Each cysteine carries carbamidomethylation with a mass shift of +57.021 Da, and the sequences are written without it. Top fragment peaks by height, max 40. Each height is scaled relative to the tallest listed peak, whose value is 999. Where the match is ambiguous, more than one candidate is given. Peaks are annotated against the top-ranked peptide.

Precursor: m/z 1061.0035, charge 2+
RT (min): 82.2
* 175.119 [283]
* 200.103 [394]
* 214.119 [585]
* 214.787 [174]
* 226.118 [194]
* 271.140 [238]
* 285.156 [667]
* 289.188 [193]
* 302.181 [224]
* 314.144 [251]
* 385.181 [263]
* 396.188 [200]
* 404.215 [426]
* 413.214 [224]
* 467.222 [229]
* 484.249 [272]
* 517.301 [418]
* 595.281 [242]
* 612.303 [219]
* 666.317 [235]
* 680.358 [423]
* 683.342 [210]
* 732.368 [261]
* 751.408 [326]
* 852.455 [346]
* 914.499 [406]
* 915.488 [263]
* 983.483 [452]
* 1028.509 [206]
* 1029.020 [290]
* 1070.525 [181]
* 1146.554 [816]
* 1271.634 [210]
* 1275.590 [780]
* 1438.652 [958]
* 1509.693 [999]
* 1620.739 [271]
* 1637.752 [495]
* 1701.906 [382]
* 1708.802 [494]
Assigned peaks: [(289.188, "y3 +AAK"), (404.215, "y4 +D"), (517.301, "y5 +I"), (680.358, "y6 +Y"), (751.408, "y7 +A"), (852.455, "y8 +T"), (983.483, "y9 +M"), (1146.554, "y10 +Y"), (1275.590, "y11 +E"), (1438.652, "y12 +Y"), (1509.693, "y13 +A"), (1637.752, "y14 +Q"), (1708.802, "y15 +A"), (214.119, "b2 +VN"), (285.156, "b3 +A"), (413.214, "b4 +Q"), (484.249, "b5 +A"), (612.303, "b6 +Q"), (683.342, "b7 +A"), (1620.739, "y14-17"), (396.188, "b4-17"), (467.222, "b5-17"), (595.281, "b6-17"), (666.317, "b7-17"), (200.103, "AQ internal"), (271.140, "AQA internal"), (314.144, "NAQ internal"), (385.181, "NAQA internal")]
Assignment: VNAQAQAYEYMTAYIDAAK
How sure: 99%
Explained intensity: 79% | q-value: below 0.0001 | Precursor neutral mass: 2119.992 Da

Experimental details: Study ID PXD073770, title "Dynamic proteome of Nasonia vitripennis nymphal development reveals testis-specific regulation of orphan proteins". The sample was obtained from Nasonia vitripennis. The protein sample was treated with trypsin for digestion. Instrument: Q Exactive HF.